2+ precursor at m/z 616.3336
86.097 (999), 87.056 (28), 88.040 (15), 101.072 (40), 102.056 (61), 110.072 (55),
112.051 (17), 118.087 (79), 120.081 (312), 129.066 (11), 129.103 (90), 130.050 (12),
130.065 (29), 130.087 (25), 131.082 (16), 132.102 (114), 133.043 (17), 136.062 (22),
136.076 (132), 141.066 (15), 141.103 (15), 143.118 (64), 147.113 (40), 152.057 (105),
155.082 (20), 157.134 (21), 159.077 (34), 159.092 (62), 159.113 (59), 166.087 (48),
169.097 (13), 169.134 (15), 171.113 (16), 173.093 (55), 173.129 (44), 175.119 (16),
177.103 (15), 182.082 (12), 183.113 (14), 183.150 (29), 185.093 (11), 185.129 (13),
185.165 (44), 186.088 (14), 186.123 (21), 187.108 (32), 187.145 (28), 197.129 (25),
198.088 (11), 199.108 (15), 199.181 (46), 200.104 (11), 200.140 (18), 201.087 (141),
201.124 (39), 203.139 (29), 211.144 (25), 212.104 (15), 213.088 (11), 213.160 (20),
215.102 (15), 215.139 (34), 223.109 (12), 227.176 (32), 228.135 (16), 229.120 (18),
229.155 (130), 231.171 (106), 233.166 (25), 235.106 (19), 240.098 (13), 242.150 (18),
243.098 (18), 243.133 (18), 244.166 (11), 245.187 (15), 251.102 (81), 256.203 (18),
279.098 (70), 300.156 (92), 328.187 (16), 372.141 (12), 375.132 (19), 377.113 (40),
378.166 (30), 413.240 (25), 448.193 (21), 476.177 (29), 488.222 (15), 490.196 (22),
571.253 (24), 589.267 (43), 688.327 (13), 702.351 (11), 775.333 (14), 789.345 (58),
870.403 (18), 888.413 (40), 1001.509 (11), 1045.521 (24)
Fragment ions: 118.09 y1, 231.17 y2, 201.09 b2, 300.16 b3, 413.24 b4, 789.35 b7, 888.41 b8, 1001.51 b9, 213.16 y2-H2O, 870.40 b8-H2O, 173.09 a2, 328.19 int. DVL, 375.13 int. C[+57.0215]DV, 377.11 int. TC[+57.0215]D, 488.22 int. C[+57.0215]DVL, 490.20 int. ITC[+57.0215]D, 86.10 imm L/I, 88.04 imm D, 102.06 imm E, 133.04 imm C(cam)
Match: AEVITC[+57.0215]DVLLV
Certainty: secure
Chemical formula: C54H94N12O18S
Bonds covered: 7 of 10
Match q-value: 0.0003
Protein match: Dihydrolipoyl dehydrogenase, mitochondrial (Dld, O08749)
Position in protein: 301-311
Species: Mus musculus
Observed mass: 1230.653 Da
Stretches of unproven order: A1-E2, T5-D7

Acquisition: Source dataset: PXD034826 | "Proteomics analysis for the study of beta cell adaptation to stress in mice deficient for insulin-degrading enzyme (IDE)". Source organism: Mus musculus. The sample: strain: NOD; material: pancreatic islets. Proteins were subjected to digestion with trypsin. Acquired on timsTOF. Charge deconvolution was applied to those fragments whose charge was readable.